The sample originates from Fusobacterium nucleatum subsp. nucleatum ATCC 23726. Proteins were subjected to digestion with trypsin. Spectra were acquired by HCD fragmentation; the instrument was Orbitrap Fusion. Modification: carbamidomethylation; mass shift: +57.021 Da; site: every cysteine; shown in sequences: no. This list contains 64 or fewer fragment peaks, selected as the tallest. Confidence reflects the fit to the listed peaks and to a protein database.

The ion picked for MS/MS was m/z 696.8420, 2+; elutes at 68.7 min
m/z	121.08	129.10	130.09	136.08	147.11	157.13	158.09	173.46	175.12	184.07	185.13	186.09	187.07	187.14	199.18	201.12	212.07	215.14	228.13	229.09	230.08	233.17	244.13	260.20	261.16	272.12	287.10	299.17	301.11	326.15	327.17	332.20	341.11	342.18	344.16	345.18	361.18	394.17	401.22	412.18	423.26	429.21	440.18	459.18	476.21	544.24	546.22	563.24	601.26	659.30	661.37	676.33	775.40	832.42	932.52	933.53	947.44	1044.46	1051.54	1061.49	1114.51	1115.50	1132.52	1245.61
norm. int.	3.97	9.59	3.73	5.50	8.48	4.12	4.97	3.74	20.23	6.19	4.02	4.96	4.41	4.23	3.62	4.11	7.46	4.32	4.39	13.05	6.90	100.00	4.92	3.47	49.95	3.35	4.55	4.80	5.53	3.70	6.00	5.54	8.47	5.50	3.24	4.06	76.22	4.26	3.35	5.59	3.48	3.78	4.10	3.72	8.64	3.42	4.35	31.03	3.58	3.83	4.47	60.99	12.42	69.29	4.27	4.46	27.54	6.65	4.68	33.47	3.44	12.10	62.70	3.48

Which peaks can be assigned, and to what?
175.12 [y1+] | 361.18 [y3+] | 476.21 [y4+] | 563.24 [y5+] | 676.33 [y6+] | 775.40 [y7+] | 832.42 [y8+] | 947.44 [y9+] | 1061.49 [y10+] | 1132.52 [y11+] | 1245.61 [y12+] | 261.16 [b2+] | 332.20 [b3+] | 158.09 [y1-NH3+] | 344.16 [y3-NH3+] | 459.18 [y4-NH3+] | 546.22 [y5-NH3+] | 659.30 [y6-NH3+] | 1044.46 [y10-NH3+] | 1114.51 [y11-H2O+] | 1115.50 [y11-NH3+] | 429.21 [b4-NH3+] | 544.24 [b5-NH3+] | 601.26 [b6-NH3+] | 233.17 [a2+] | 157.13 [int. LA-CO] | 185.13 [int. LA] | 186.09 [int. AN] | 187.07 [int. GE] | 201.12 [int. LS] | 230.08 [int. ND] | 272.12 [int. DGV] | 287.10 [int. NDG] | 299.17 [int. LAN] | 301.11 [int. AND]

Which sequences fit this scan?
FLANDGVLSN[Deamidated]GER, 99%

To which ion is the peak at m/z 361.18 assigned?
Peak m/z 361.18 -> y3+: the last 3 residues (GER), charge 1+.